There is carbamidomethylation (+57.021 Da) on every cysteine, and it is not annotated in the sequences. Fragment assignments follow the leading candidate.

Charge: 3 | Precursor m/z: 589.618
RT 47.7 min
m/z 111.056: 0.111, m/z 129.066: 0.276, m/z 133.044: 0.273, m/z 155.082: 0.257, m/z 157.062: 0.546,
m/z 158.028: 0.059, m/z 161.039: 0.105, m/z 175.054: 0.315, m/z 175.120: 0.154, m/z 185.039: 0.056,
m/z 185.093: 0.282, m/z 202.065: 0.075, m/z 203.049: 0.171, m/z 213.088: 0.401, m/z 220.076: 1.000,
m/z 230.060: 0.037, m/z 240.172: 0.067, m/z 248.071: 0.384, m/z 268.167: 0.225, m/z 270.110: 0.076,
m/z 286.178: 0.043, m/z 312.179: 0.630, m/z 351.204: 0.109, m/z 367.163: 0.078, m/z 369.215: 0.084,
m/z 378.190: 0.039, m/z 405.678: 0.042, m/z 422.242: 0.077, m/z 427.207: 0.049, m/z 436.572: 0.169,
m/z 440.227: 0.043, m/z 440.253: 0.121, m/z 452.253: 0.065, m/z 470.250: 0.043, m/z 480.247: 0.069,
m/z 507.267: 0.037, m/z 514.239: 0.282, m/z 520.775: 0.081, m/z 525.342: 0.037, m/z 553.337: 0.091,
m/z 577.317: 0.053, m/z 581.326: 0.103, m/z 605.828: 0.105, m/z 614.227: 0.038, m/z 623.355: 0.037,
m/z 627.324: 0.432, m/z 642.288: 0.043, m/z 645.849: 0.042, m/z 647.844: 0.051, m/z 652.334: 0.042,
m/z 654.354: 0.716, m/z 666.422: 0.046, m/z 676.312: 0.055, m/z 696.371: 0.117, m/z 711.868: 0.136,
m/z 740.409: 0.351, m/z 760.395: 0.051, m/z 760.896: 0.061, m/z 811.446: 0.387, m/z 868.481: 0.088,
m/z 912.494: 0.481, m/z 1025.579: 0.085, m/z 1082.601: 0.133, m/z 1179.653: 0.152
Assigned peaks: 642.288: y6, 378.190: y7^2 +L, 470.250: y9^2 +AL, 520.775: y10^2 +T, 577.317: y11^2 +L, 605.828: y12^2 +G, 654.354: y13^2 +P, 711.868: y14^2 +D, 760.395: y15^2 +P, 507.267: y15^3, 248.071: b2 +CS, 614.227: b6, 129.066: y2-H2O, 645.849: y13-NH3^2, 230.060: b2-H2O, 133.044: a1, 220.076: a2, 268.167: internal PGL, 270.110: internal DPG, 286.178: internal LTA, 760.896: y15^2 13C
Assignment: CSPDPGLTALLSDHRGA - 0.90
Mods: only the fixed ones | Elemental formula: C73H119N23O26S | Theoretical neutral mass: 1765.8417 Da | Intensity explained: 35% | Bonds covered: 9 of 16 | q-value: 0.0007 | From protein: Hemopexin (Hpx, Q91X72) | Position in protein: 255-271 | Measured neutral mass: 1765.832 Da | Order not fixed by the main ion series: C1-S2, A9-L10, S12-A17

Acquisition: Sample from Mus musculus. Conditions of this sample: material: blood plasma. Digestion was done with trypsin. The technique used to fragment the peptides was HCD.